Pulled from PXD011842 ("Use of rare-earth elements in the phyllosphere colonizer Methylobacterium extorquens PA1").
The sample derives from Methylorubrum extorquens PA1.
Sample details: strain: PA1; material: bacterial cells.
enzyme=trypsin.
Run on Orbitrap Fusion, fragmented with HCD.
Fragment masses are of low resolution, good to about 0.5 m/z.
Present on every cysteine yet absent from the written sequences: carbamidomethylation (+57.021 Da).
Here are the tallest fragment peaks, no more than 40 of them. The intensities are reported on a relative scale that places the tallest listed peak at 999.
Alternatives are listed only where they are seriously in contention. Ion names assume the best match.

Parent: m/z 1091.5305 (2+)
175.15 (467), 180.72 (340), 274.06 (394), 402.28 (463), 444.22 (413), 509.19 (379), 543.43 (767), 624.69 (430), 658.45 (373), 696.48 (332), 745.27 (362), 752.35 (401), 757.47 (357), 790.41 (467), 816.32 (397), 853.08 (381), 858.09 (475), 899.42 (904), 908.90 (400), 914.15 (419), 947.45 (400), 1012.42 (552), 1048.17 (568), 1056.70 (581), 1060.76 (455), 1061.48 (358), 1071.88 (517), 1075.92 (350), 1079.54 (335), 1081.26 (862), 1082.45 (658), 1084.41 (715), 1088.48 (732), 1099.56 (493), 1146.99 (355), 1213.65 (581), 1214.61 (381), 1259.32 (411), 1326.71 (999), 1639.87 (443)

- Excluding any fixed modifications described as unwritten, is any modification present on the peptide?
  No, none to report.

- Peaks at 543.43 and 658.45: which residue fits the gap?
  Between the peaks lies a gap of 115.02, matching aspartate (D), for which the residue mass is 115.03.

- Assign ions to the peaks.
  y11 at 1326.71 | y7 at 899.42 | b6 at 543.43 | y10 at 1213.65 | y8 at 1012.42 | y9 at 1099.56 | y1 at 175.15 | y14 at 1639.87 | b5 at 444.22 | y6 at 752.35 | y10 iso1 at 1214.61 | b7 at 658.45 | b8 at 757.47

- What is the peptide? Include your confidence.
  ITGDGVDVVLNSLFGEMMER (confidence 0.99)

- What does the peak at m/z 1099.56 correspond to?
  The peak at m/z 1099.56 is y9: the last 9 residues (SLFGEMMER), charge 1+.

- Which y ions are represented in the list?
  y1, y6, y7, y8, y9, y10, y11 and y14.

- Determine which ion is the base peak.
  At m/z 1326.71: y11, corresponding to the last 11 residues (LNSLFGEMMER), charge 1+.

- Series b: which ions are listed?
  b5, b6, b7 and b8.